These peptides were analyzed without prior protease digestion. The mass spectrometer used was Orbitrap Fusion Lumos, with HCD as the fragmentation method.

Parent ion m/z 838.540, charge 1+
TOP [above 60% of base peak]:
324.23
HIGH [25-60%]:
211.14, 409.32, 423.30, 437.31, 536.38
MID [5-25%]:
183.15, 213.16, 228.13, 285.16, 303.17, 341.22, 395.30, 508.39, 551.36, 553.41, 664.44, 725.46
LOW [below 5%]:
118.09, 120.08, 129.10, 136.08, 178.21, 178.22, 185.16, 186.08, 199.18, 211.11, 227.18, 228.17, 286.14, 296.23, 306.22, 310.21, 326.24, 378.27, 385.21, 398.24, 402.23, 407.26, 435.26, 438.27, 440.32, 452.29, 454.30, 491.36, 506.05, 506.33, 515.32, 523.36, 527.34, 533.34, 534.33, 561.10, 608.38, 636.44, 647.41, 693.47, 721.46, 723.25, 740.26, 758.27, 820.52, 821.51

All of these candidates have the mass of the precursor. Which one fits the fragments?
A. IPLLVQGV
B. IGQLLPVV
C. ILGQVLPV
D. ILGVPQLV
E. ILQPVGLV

Candidate A. For the b and y ions, the match counts are 11 for A, 3 for B, 4 for C, 5 for D and 7 for E.

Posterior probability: 99%
Explained peaks:
- b3, 324.23
- PLLV internal, 423.30
- b4, 437.31
- b2, 211.14
- b5, 536.38
- a4, 409.32
- a5, 508.39
- PLLVQ internal, 551.36
- b6, 664.44
- a2, 183.15
- y3, 303.17
- y7, 725.46
- y3-18, 285.16
- VQ internal, 228.13
- LVQ internal, 341.22
- LV internal, 213.16
- LL internal, 227.18
- y4, 402.23
- b7, 721.46
- PLLVQG internal, 608.38
- p-17, 821.51
- y5, 515.32
- LV-28 internal, 185.16
- LLV internal, 326.24
- a3, 296.23
- LL-28 internal, 199.18
- y4-17, 385.21
- a6, 636.44
- LVQG internal, 398.24
- LLVQ internal, 454.30
- y1, 118.09
- p-18, 820.52
- b6-17, 647.41
- a7, 693.47